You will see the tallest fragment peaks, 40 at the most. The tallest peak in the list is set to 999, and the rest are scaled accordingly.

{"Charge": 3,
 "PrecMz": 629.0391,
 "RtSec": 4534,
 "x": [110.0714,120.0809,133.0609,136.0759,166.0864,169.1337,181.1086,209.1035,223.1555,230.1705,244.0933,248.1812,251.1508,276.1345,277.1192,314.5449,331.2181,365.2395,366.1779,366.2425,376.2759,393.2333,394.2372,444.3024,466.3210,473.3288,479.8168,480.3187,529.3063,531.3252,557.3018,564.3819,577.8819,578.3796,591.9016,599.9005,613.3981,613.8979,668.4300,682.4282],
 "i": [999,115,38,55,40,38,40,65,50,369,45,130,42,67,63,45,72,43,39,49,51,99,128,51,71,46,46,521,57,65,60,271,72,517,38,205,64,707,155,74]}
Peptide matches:
1. (+229.16)-TIGTK(+229.16)PVAHIDQF (confidence 98%)
Mods: a TMT 6/10/11-plex tag on the N-terminus and a TMT 6/10/11-plex tag on K5
Calculated monoisotopic mass: 1884.0875 Da
Intensity explained: 69%
Cleavages seen: 7 of 12
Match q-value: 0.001
Protein: T-complex protein 1 subunit delta (CCT4, P50991)
Position in protein: 339-351
Neutral mass: 1884.095 Da
Cleavage: one end was not made by the enzyme
Residues the ladder does not order: G3-K5, P6-V7, I10-Q12
Labelled peaks:
m/z 110.0714: H immonium
m/z 613.8979: b8^2
m/z 480.3187: b5^2
m/z 578.3796: b7^2
m/z 230.1705: tag ion
m/z 120.0809: F immonium
m/z 682.4282: b9^2
m/z 331.2181: b1
m/z 276.1345: y2-H2O
m/z 209.1035: internal-AH
m/z 277.1192: y2-NH3
m/z 444.3024: b2
m/z 223.1555: internal-HI-CO
m/z 473.3288: a3
m/z 244.0933: internal-DQ
m/z 251.1508: internal-HI
m/z 181.1086: internal-AH-CO
m/z 166.0864: y1
m/z 366.1779: internal-HID

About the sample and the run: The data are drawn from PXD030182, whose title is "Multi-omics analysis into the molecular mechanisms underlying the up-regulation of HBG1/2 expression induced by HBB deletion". Origin (species): Homo sapiens. Sample details: strain: HUDEP2; material: cells; mixed conditions: wild type and HBB knockout. Proteolysis was carried out with trypsin. Spectra from LTQ Orbitrap, fragmentation method HCD.